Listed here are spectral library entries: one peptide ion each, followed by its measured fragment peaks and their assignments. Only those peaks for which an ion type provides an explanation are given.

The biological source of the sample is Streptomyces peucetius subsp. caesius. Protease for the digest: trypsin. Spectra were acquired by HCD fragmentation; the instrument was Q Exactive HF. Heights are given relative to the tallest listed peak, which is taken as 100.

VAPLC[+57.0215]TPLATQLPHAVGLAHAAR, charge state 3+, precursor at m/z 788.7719
171.113 8 b2
175.119 11 y1
183.149 60 internal PL-CO
211.144 37 internal PL
230.114 5 internal TQ
234.090 6 internal C[+57.0215]T-CO
235.118 7 internal PH
262.085 6 internal C[+57.0215]T
268.166 9 b3
282.182 14 internal APL
371.175 27 internal PLC[+57.0215]
383.227 7 internal TPLA
472.222 15 internal PLC[+57.0215]T
511.286 9 internal PLATQ
525.286 7 y5
541.290 5 b5
550.312 16 y11(2+)
575.331 5 internal PHAVGL
624.371 13 internal PLATQL
695.399 20 y7
721.399 6 y14(2+)
732.070 7 y21(3+)
732.407 12 y21(3+) iso1
756.920 8 y15(2+)
794.463 17 y8
852.978 5 y17-H2O(2+)
861.991 43 y17(2+)
865.502 16 y9
912.523 14 y18(2+)
992.530 15 y19(2+)
1002.551 7 y10
1099.613 100 y11
1212.707 14 y12
1340.740 7 y13
1441.790 8 y14
ID confidence: 99%

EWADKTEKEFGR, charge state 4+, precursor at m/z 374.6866
120.081 22 F immonium
158.093 21 y1-NH3
159.092 26 W immonium
175.119 100 y1
232.141 34 y2
298.120 7 b2-H2O
379.208 45 y3
424.716 8 y7-H2O(2+)
433.728 13 y7(2+)
489.262 8 y8-NH3(2+)
508.253 37 y4
636.345 16 y5
866.431 11 y7
ID confidence: 99%

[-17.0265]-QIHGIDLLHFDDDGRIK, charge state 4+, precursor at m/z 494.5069
143.118 48 internal GI-CO
147.113 16 y1
171.113 7 internal GI
195.088 9 internal HG
197.126 20 a2
201.124 14 internal ID-CO
214.131 28 internal GR
223.154 8 internal IH-CO
229.119 9 internal ID
235.107 8 internal FD-CO
237.164 87 y4(2+)
251.150 28 internal IH
257.140 24 internal HF-CO
260.196 10 y2
263.102 9 internal FD
285.135 28 internal HF
294.676 22 y5(2+)
327.214 10 internal GRI
329.156 10 internal DGR
334.187 24 a3
352.192 9 y6(2+)
362.182 54 b3
368.181 22 y9(3+)
400.162 8 internal HFD
419.205 42 b4
423.199 20 internal HGID
456.296 14 y4-NH3
473.320 50 y4
479.260 9 internal DLLH
483.240 20 y8(2+)
504.295 22 a5
532.287 26 b5
542.761 8 y9-H2O(2+)
551.768 44 y9(2+)
588.346 21 y5
608.312 7 y10(2+)
647.315 100 b6
703.374 22 y6
722.367 15 y12(2+)
760.400 43 b7
800.384 8 y7-H2O
818.400 38 y7
873.480 16 b8
965.469 35 y8
ID confidence: 99%

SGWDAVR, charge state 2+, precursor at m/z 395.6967
60.045 31 a1
72.081 45 V immonium
117.066 24 a2
145.061 14 b2
158.093 10 y1-NH3
159.092 100 W immonium
175.119 55 y1
274.187 11 y2
315.155 34 y5-NH3(2+)
345.225 44 y3
460.252 66 y4
646.332 11 y5
ID confidence: 99%